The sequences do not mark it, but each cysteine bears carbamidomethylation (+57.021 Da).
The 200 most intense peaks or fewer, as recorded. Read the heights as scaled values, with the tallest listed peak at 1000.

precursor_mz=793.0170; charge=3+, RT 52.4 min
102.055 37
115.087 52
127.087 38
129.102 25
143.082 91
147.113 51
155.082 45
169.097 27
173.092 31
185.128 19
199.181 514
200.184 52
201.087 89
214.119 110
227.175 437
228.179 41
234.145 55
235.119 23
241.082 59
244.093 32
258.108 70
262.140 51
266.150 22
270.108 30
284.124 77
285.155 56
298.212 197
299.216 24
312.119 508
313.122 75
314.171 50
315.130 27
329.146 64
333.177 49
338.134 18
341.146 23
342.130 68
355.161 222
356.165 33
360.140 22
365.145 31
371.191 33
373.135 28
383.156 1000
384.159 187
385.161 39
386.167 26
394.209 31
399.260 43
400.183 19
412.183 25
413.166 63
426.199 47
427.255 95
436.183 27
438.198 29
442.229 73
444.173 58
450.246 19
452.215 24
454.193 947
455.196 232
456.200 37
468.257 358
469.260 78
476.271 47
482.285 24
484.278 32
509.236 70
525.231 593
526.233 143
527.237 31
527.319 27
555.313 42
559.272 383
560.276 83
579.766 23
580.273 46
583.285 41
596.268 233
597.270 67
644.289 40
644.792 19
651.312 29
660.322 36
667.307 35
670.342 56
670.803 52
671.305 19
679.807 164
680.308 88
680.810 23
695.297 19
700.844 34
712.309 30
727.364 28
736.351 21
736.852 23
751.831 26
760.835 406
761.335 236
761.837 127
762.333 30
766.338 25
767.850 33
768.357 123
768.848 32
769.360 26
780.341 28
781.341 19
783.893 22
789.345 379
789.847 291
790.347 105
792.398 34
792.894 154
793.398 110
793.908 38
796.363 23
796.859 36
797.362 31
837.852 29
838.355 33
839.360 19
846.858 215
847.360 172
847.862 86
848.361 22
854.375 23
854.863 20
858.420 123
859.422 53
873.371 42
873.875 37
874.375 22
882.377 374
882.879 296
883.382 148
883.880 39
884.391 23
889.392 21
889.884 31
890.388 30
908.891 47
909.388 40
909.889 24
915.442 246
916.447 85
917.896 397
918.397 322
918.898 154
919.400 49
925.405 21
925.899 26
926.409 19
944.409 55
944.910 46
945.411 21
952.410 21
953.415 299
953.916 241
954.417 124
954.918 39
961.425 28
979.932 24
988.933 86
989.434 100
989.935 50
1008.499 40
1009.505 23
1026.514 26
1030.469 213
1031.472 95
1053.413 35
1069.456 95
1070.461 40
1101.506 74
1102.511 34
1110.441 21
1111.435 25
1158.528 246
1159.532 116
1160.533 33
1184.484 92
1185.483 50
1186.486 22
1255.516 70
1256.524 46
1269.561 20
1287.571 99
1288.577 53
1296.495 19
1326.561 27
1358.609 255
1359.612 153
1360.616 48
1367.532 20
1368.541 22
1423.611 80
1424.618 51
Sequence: QEAAAAAADGPPAADGEDGQDPHSK selected as M+1 (90%)
Mods: none
Chemical formula: C96H146N30O41
Calculated mass: 2375.0262 Da
Explained intensity: 61%
Measured neutral mass: 2376.029 Da (M+1 peak)
Stretches of unproven order: Q1-E2, G16-D18, G19-Q20, P22-H23
Marked peaks: imm(E) 102.055, internal AA-CO 115.087, internal GP-CO 127.087, y1-H2O 129.102, internal AA 143.082, y1 147.113, internal GP 155.082, internal PA 169.097, internal EA-CO 173.092, internal EA 201.087, internal AAA 214.119, y2 234.145, internal PH 235.119, b2-NH3 241.082, internal QD 244.093, b2 258.108, internal PPA 266.150, internal DGP 270.108, internal AAAA 285.155, b3-NH3 312.119, b3-NH3 13C 313.122, internal AADG 315.130, b3 329.146, internal QDP 341.146, internal PAAD 355.161, internal PAAD 13C 356.165, internal ADGE 373.135, b4-NH3 383.156, b4-NH3 13C 384.159, b4-NH3 13C2 385.161, b4 400.183, internal PAADG 412.183, y4-H2O 450.246, internal PPAAD 452.215, b5-NH3 454.193, b5-NH3 13C 455.196, b5-NH3 13C2 456.200, y4 468.257, y4 13C 469.260, internal PPAADG 509.236, b6-NH3 525.231, b6-NH3 13C 526.233, b6-NH3 13C2 527.237, y5 583.285, b7-NH3 596.268, b7-NH3 13C 597.270, b8-NH3 667.307, y14²⁺ 712.309, y15-H2O²⁺ 751.831, y15²⁺ 760.835, y15²⁺ 13C 761.335, y15²⁺ 13C2 761.837, y15²⁺ 13C3 762.333, y7 768.357, y7 13C 769.360, y16-H2O²⁺ 780.341, y16²⁺ 789.345, y16²⁺ 13C 789.847, y16²⁺ 13C2 790.347, y17-H2O²⁺ 837.852, y17-H2O²⁺ 13C 838.355, y17²⁺ 846.858, y17²⁺ 13C 847.360, y17²⁺ 13C2 847.862, y17²⁺ 13C3 848.361, y18-H2O²⁺ 873.371, y18-H2O²⁺ 13C 873.875, y18-H2O²⁺ 13C2 874.375, y18²⁺ 882.377, y18²⁺ 13C 882.879, y18²⁺ 13C2 883.382, y18²⁺ 13C3 883.880, y19-H2O²⁺ 908.891, y19-H2O²⁺ 13C 909.388, y19-H2O²⁺ 13C2 909.889, y19²⁺ 917.896, y19²⁺ 13C 918.397, y19²⁺ 13C2 918.898, y19²⁺ 13C3 919.400, y20-H2O²⁺ 944.409, y20-H2O²⁺ 13C 944.910, y20-H2O²⁺ 13C2 945.411, y21-H2O²⁺ 979.932, y21²⁺ 988.933, y21²⁺ 13C 989.434, y21²⁺ 13C2 989.935, y10 1069.456, y10 13C 1070.461, y11 1184.484, y11 13C 1185.483, y11 13C2 1186.486, y12 1255.516, y12 13C 1256.524, y13 1326.561, y14 1423.611, y14 13C 1424.618

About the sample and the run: Species sampled: Homo sapiens. Recorded for this sample: material: cells; strain: 143B.TK- and its rho0 derivative (mixed); method: SILAC labelling, Q Exactive; silac mix: rho0 cells versus parental 143B.TK- cells. Spectra were acquired by HCD fragmentation.